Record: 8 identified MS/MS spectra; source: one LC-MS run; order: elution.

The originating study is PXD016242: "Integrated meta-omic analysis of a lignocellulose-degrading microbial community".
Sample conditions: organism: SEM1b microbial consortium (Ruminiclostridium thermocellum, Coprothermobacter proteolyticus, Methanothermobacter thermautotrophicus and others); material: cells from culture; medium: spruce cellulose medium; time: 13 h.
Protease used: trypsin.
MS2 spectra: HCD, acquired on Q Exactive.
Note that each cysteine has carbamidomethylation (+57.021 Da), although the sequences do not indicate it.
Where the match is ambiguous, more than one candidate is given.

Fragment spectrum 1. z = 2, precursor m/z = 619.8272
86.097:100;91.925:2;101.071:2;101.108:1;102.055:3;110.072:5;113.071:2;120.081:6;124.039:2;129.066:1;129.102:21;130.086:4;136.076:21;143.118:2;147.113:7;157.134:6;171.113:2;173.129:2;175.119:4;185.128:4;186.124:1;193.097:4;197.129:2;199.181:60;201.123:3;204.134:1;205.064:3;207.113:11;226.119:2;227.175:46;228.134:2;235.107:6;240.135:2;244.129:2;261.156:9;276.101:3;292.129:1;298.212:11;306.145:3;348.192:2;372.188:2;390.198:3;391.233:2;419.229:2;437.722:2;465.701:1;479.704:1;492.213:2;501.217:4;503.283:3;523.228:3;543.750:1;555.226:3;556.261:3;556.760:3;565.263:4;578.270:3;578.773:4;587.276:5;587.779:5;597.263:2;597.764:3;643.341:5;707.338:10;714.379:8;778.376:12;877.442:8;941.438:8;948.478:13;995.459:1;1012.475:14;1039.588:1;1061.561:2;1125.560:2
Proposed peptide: ILAYAGM(+15.99)LENK
Probability: 99%
Alternatives: n/a
Species: Acetivibrio thermocellus
Stretches of unproven order: G6-M7
Annotation: 86.097 -> immonium L/I; 101.071 -> internal AG-CO; 101.108 -> immonium K; 102.055 -> immonium E; 129.066 -> internal AG; 129.102 -> y1-H2O; 130.086 -> y1-NH3; 136.076 -> immonium Y; 147.113 -> y1; 157.134 -> internal LA-CO; 185.128 -> internal LA; 199.181 -> a2; 205.064 -> internal GM(+15.99); 207.113 -> internal AY-CO; 227.175 -> b2; 235.107 -> internal AY; 244.129 -> y2-NH3; 261.156 -> y2; 276.101 -> internal AGM(+15.99); 292.129 -> internal YAG; 298.212 -> b3; 306.145 -> internal AYA; 348.192 -> internal LAY; 372.188 -> y3-H2O; 390.198 -> y3; 419.229 -> internal LAYA; 503.283 -> y4; 643.341 -> y6-CH4SO; 707.338 -> y6; 714.379 -> y7-CH4SO; 778.376 -> y7; 877.442 -> y8-CH4SO; 941.438 -> y8; 948.478 -> y9-CH4SO; 995.459 -> y9-NH3; 1012.475 -> y9; 1061.561 -> y10-CH4SO; 1125.560 -> y10

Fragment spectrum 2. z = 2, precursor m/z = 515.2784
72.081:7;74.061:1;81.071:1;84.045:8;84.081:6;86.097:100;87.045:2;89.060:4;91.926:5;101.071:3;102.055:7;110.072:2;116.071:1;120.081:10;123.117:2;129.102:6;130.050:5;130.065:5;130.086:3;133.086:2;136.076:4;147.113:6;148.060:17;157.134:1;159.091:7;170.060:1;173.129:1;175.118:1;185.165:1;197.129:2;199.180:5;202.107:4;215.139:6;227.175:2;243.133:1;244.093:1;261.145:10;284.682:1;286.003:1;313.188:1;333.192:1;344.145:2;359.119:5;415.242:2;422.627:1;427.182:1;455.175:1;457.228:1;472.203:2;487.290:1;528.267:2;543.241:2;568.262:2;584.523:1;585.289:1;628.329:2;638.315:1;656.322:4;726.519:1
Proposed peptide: QDDILAIIE
Probability: 99%
Alternatives: n/a
Species: Thermoclostridium stercorarium
Stretches of unproven order: Q1-D2
Annotation: 84.045 -> immonium E-H2O; 86.097 -> immonium L/I; 101.071 -> a1; 102.055 -> immonium E; 130.050 -> y1-H2O; 148.060 -> y1; 199.180 -> internal IL-CO; 227.175 -> internal IL; 243.133 -> y2-H2O; 244.093 -> b2; 261.145 -> y2; 344.145 -> internal DDI; 359.119 -> b3; 455.175 -> b4-NH3; 457.228 -> internal DDIL; 472.203 -> b4; 568.262 -> b5-NH3; 585.289 -> b5; 628.329 -> a6; 638.315 -> b6-H2O; 656.322 -> b6

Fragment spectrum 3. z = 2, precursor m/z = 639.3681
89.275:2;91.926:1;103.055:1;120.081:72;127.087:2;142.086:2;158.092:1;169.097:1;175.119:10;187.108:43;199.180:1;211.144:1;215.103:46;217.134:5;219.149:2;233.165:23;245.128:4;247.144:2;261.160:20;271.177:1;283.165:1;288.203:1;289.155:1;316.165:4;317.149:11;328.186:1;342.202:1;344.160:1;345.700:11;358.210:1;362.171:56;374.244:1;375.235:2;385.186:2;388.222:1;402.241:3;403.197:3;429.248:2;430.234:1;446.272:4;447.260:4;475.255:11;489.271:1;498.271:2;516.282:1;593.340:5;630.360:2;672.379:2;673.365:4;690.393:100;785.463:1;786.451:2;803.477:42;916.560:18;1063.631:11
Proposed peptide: DVFILPFASIR
Probability: 99%
Alternatives: n/a
Species: Coprothermobacter proteolyticus
Stretches of unproven order: D1-V2
Annotation: 120.081 -> immonium F; 158.092 -> y1-NH3; 175.119 -> y1; 187.108 -> a2; 211.144 -> internal LP; 215.103 -> b2; 217.134 -> internal PF-CO; 219.149 -> internal VF-CO; 233.165 -> internal FI-CO; 245.128 -> internal PF; 247.144 -> internal VF; 261.160 -> internal FI; 271.177 -> y2-NH3; 288.203 -> y2; 316.165 -> internal PFA; 344.160 -> b3-H2O; 345.700 -> y6^2; 358.210 -> y3-NH3; 362.171 -> b3; 374.244 -> internal FIL; 375.235 -> y3; 402.241 -> y7^2; 403.197 -> internal PFAS; 429.248 -> y4-NH3; 446.272 -> y4; 447.260 -> a4; 475.255 -> b4; 516.282 -> internal PFASI; 593.340 -> y5; 630.360 -> p-H2O^2; 672.379 -> y6-H2O; 673.365 -> y6-NH3; 690.393 -> y6; 785.463 -> y7-H2O; 786.451 -> y7-NH3; 803.477 -> y7; 916.560 -> y8; 1063.631 -> y9

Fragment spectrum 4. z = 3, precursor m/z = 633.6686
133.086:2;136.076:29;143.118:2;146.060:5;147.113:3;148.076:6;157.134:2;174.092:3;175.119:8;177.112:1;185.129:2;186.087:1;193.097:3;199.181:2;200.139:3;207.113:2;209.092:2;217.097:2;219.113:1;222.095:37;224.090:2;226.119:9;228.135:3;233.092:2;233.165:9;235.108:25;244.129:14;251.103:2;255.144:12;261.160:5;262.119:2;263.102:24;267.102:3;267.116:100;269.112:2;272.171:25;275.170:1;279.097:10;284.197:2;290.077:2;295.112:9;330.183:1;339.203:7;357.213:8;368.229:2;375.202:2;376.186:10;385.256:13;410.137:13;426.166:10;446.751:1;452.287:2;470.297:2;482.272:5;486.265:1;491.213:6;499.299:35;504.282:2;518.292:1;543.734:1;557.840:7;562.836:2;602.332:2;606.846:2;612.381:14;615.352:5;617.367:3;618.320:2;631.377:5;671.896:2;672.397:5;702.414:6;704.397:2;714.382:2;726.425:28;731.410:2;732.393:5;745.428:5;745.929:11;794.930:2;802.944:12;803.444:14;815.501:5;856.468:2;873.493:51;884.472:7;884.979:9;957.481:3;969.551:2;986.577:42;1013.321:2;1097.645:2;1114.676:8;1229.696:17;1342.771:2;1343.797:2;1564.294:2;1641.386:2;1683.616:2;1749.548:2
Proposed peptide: MYDFLDKLFNINLPR
Probability: 99%
Alternatives: n/a
Species: Tepidanaerobacter acetatoxydans
Stretches of unproven order: none
Annotation: 136.076 -> immonium Y; 175.119 -> y1; 200.139 -> internal NI-CO; 228.135 -> internal NI; 233.165 -> internal FL-CO; 235.108 -> internal DF-CO; 244.129 -> internal DK; 251.103 -> internal YD-CO; 255.144 -> y2-NH3; 261.160 -> internal FL; 262.119 -> internal FN; 263.102 -> internal DF; 267.116 -> a2; 272.171 -> y2; 279.097 -> internal YD; 295.112 -> b2; 357.213 -> internal LDK; 368.229 -> y3-NH3; 375.202 -> internal LFN; 376.186 -> internal DFL; 385.256 -> y3; 410.137 -> b3; 426.166 -> internal YDF; 470.297 -> internal LDKL; 482.272 -> y4-NH3; 491.213 -> internal DFLD; 499.299 -> y4; 504.282 -> internal FLDK; 557.840 -> y9^2; 606.846 -> y10-NH3^2; 612.381 -> y5; 615.352 -> y10^2; 671.896 -> y11^2; 726.425 -> y6; 745.428 -> y12^2; 802.944 -> y13^2; 803.444 -> y13^2+i; 856.468 -> y7-NH3; 873.493 -> y7; 884.472 -> y14^2; 884.979 -> y14^2+i; 969.551 -> y8-NH3; 986.577 -> y8; 1097.645 -> y9-NH3; 1114.676 -> y9; 1229.696 -> y10; 1342.771 -> y11

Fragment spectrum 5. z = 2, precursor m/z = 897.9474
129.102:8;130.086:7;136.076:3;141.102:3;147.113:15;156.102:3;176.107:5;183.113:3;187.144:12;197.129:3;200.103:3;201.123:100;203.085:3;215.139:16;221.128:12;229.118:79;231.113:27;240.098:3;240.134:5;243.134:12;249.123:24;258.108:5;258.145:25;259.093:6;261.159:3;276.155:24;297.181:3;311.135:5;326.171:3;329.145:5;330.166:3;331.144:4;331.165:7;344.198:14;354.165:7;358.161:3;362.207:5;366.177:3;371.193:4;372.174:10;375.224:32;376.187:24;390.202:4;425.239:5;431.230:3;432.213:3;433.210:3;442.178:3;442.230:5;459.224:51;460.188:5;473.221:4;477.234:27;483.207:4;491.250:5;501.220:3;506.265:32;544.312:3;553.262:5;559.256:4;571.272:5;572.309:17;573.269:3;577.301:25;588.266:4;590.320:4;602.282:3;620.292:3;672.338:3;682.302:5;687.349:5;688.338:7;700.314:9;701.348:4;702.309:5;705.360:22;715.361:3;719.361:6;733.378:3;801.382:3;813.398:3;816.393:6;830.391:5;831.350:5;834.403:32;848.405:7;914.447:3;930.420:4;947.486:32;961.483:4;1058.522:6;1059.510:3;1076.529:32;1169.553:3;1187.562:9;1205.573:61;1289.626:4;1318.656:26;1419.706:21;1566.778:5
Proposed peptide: DIFTLEELEQAMVEK
Probability: 99%
Alternatives: n/a
Species: Coprothermobacter proteolyticus
Stretches of unproven order: D1-I2
Annotation: 129.102 -> y1-H2O; 130.086 -> y1-NH3; 147.113 -> y1; 187.144 -> internal TL-CO; 197.129 -> internal TL-H2O; 200.103 -> internal QA; 201.123 -> a2; 203.085 -> internal AM; 215.139 -> internal TL; 221.128 -> internal FT-CO; 229.118 -> b2; 231.113 -> internal FT-H2O; 240.098 -> internal EQ-H2O; 243.134 -> internal LE; 249.123 -> internal FT; 258.108 -> internal EQ; 258.145 -> y2-H2O; 259.093 -> internal EE; 261.159 -> internal IF; 276.155 -> y2; 311.135 -> internal EQA-H2O; 329.145 -> internal EQA; 331.144 -> internal QAM; 344.198 -> internal IFT-H2O; 354.165 -> internal LEE-H2O; 362.207 -> internal IFT; 371.193 -> internal LEQ; 372.174 -> internal LEE; 375.224 -> y3; 376.187 -> b3; 442.230 -> internal LEQA; 459.224 -> b4-H2O; 460.188 -> internal EQAM; 473.221 -> internal TLEE; 477.234 -> b4; 491.250 -> internal FTLE; 501.220 -> internal EELE; 506.265 -> y4; 572.309 -> b5-H2O; 577.301 -> y5; 590.320 -> b5; 687.349 -> y6-H2O; 688.338 -> y6-NH3; 701.348 -> b6-H2O; 705.360 -> y6; 719.361 -> b6; 816.393 -> y7-H2O; 830.391 -> b7-H2O; 834.403 -> y7; 848.405 -> b7; 947.486 -> y8; 961.483 -> b8; 1058.522 -> y9-H2O; 1059.510 -> y9-NH3; 1076.529 -> y9; 1187.562 -> y10-H2O; 1205.573 -> y10; 1289.626 -> b11; 1318.656 -> y11; 1419.706 -> y12; 1566.778 -> y13

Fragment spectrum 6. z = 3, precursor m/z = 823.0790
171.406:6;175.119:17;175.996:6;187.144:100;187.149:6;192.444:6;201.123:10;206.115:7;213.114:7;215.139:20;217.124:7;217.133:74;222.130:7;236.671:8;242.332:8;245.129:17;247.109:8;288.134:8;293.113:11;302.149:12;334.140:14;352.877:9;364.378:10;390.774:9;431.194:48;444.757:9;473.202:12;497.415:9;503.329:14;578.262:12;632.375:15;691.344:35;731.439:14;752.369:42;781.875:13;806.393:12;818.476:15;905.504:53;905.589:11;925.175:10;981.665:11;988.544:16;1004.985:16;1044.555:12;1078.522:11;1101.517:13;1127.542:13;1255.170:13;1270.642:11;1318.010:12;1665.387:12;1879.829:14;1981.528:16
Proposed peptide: TLPFGEFLYEAFM(+15.99)SSVESLKR
Probability: 99%
Alternatives: n/a
Species: Coprothermobacter proteolyticus
Stretches of unproven order: T1-L2, G5-L8, Y9-E10, A11-M13, S18-K20
Annotation: 175.119 -> y1; 187.144 -> a2; 215.139 -> b2; 302.149 -> internal PFG; 334.140 -> internal FGE; 431.194 -> internal PFGE; 503.329 -> y4; 578.262 -> internal PFGEF; 632.375 -> y5; 691.344 -> y12-H2O^2; 731.439 -> y6; 781.875 -> y13^2; 818.476 -> y7; 905.504 -> y8; 988.544 -> y9-CH4SO; 1004.985 -> y17^2; 1078.522 -> y18^2; 1270.642 -> y11

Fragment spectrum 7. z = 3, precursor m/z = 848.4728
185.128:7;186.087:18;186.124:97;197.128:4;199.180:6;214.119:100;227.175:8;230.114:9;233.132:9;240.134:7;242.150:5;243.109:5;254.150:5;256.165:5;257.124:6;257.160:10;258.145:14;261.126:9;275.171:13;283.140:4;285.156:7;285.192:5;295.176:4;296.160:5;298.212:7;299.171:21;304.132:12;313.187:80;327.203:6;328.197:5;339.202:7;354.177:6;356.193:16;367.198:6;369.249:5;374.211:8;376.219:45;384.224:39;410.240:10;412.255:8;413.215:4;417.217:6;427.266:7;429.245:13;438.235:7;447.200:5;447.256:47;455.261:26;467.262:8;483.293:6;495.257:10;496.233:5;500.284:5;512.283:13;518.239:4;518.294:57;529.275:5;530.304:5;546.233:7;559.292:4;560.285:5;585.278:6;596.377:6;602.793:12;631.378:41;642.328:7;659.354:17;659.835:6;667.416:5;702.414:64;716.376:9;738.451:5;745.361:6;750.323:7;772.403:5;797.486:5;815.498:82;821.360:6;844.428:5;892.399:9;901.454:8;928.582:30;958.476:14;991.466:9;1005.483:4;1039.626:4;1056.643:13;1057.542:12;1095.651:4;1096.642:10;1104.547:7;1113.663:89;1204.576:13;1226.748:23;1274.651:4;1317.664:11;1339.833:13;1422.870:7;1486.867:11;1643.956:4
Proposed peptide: NVVAAGFGGQGVM(+15.99)LLGQILALAATQK
Probability: 99%
Alternatives: n/a
Species: Coprothermobacter proteolyticus
Stretches of unproven order: N1-V2, G9-Q10, Q25-K26
Annotation: 185.128 -> internal LA; 186.087 -> internal GQ; 186.124 -> a2; 199.180 -> internal LL-CO; 214.119 -> b2; 227.175 -> internal LL; 230.114 -> internal TQ; 233.132 -> internal M(+15.99)L-CO; 242.150 -> internal QI; 243.109 -> internal GGQ; 256.165 -> internal ALA; 257.160 -> y2-H2O; 258.145 -> y2-NH3; 261.126 -> internal M(+15.99)L; 275.171 -> y2; 285.156 -> internal QGV; 285.192 -> a3; 295.176 -> b3-H2O; 296.160 -> b3-NH3; 298.212 -> internal ILA; 299.171 -> internal LGQ; 304.132 -> internal GVM(+15.99); 313.187 -> b3; 327.203 -> internal ALAA; 367.198 -> b4-NH3; 369.249 -> internal LALA; 374.211 -> internal M(+15.99)LL; 376.219 -> y3; 384.224 -> b4; 412.255 -> internal LLGQ; 417.217 -> internal GVM(+15.99)L; 427.266 -> a5; 429.245 -> y4-H2O; 438.235 -> b5-NH3; 447.256 -> y4; 455.261 -> b5; 495.257 -> b6-NH3; 500.284 -> y5-H2O; 512.283 -> b6; 518.294 -> y5; 631.378 -> y6; 642.328 -> b7-NH3; 659.354 -> b7; 702.414 -> y7; 716.376 -> b8; 797.486 -> y8-H2O; 815.498 -> y8; 901.454 -> b10; 928.582 -> y9; 958.476 -> b11; 1056.643 -> y10; 1057.542 -> b12; 1095.651 -> y11-H2O; 1096.642 -> y11-NH3; 1113.663 -> y11; 1204.576 -> b13; 1226.748 -> y12; 1317.664 -> b14; 1339.833 -> y13; 1422.870 -> y14-CH4SO; 1486.867 -> y14

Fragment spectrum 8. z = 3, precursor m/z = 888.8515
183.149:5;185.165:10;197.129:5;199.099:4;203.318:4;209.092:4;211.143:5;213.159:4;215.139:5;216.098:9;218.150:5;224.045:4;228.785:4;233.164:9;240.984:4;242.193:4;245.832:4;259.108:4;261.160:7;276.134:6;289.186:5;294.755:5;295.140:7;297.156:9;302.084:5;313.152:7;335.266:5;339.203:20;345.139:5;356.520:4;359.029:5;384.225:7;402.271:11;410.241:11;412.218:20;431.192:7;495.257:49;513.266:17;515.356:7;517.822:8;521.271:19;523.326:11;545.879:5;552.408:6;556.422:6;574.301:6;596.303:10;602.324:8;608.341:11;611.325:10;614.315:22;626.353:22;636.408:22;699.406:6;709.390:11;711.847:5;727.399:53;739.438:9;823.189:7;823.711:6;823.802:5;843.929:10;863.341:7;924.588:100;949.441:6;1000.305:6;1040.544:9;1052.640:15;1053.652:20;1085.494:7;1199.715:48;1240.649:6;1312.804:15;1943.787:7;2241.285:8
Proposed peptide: VLSQEGIPTNVTLIFQPLQALLAAK
Probability: 90%
Alternatives: n/a
Species: Coprothermobacter proteolyticus
Stretches of unproven order: V1-L2, S3-G6, P8-L13, P17-A20, A24-K25
Annotation: 185.165 -> a2; 213.159 -> b2; 218.150 -> y2; 289.186 -> y3; 295.140 -> internal PTN-H2O; 313.152 -> internal PTN; 339.203 -> internal QPL; 345.139 -> internal SQE; 402.271 -> y4; 410.241 -> b4-H2O; 412.218 -> internal PTNV; 513.266 -> internal PTNVT; 515.356 -> y5; 523.326 -> internal PLQAL; 596.303 -> b6-H2O; 614.315 -> b6; 626.353 -> internal PTNVTL; 636.408 -> internal PLQALL; 699.406 -> a7; 709.390 -> b7-H2O; 727.399 -> b7; 924.588 -> y9; 1052.640 -> y10; 1053.652 -> y10+i; 1199.715 -> y11; 1312.804 -> y12